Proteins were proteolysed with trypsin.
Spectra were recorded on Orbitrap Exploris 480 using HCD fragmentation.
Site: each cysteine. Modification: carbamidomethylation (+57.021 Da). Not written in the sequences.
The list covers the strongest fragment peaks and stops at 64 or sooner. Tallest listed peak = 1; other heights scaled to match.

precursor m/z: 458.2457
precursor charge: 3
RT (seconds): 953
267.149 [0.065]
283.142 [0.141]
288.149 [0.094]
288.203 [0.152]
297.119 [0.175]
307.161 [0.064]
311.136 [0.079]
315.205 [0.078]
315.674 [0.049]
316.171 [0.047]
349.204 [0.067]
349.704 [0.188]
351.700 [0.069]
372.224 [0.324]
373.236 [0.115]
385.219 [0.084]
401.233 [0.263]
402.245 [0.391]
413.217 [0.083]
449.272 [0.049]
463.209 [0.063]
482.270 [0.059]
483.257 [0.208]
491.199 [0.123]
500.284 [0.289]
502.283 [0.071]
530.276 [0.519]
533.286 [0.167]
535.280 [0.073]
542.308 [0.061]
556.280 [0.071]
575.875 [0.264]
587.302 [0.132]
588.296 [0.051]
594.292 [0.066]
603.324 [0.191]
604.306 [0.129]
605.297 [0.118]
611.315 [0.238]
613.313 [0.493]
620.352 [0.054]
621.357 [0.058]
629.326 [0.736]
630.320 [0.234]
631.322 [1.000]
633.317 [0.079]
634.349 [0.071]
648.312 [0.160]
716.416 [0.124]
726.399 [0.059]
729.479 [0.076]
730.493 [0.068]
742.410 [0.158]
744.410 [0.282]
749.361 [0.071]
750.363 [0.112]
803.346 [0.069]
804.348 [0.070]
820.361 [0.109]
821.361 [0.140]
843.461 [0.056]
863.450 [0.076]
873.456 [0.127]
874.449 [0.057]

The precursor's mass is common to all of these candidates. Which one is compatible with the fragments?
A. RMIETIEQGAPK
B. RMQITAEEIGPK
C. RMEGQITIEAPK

Chosen: A (RMIETIEQGAPK). For the b and y ions, the match counts are 12 for A, 2 for B and 2 for C.

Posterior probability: 99%
Assigned peaks: 288.149 [b(2)] | 307.161 [b(5)-H2O^2] | 315.205 [y(3)] | 372.224 [y(4)] | 373.236 [a(3)] | 401.233 [b(3)] | 483.257 [y(5)-NH3] | 500.284 [y(5)] | 502.283 [a(4)] | 530.276 [b(4)] | 556.280 [b(10)-H2O^2] | 605.297 [b(11)-NH3^2] | 611.315 [y(6)-H2O] | 613.313 [b(5)-H2O] | 629.326 [y(6)] | 631.322 [b(5)] | 716.416 [a(6)] | 726.399 [b(6)-H2O] | 742.410 [y(7)] | 744.410 [b(6)] | 843.461 [y(8)] | 873.456 [b(7)]
Likely interfering peptide: ENQHLTDMNLR (3+), giving 288.203 [y(2)] | 402.245 [y(3)] | 533.286 [y(4)] | 648.312 [y(5)] | 749.361 [y(6)]